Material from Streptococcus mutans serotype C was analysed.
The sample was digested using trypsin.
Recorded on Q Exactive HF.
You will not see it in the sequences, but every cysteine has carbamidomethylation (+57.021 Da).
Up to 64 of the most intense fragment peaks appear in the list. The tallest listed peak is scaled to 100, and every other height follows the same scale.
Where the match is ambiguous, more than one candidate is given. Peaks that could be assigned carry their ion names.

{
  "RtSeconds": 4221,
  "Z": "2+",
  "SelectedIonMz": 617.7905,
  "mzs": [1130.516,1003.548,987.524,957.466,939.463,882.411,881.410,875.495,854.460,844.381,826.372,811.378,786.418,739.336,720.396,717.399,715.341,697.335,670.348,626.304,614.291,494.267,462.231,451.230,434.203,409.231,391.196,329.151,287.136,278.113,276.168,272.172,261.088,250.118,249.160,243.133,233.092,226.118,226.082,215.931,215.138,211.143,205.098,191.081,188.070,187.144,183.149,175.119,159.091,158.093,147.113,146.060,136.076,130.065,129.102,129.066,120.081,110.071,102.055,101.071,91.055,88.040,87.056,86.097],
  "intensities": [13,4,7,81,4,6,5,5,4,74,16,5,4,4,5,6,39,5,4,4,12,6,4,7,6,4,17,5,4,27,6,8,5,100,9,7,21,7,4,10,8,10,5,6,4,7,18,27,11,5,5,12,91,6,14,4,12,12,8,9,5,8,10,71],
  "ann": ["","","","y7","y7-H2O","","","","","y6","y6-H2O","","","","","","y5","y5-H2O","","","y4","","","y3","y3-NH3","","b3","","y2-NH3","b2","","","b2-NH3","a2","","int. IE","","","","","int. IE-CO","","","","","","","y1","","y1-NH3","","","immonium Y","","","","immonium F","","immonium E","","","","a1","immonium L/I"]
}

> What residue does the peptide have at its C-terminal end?
Arginine [R].

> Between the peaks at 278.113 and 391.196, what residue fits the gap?
It works out to 113.083, which fits leucine or isoleucine (L/I) (residue mass 113.084).

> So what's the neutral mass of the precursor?
The calculation (m/z − 1.00728) × 2 returns 1233.566 Da.

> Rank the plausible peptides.
NYIETYFER
Match probability: 99%

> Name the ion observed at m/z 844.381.
Assignment for m/z 844.381: y6, i.e. the last 6 residues (ETYFER), charge 1+.

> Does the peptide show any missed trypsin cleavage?
Count: 0.

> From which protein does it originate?
DNA polymerase I (polA, A0AAX1K1A8), residues 736 to 744.

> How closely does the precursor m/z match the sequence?
Calculation gives m/z 617.7906, hence an error of -0.1 ppm.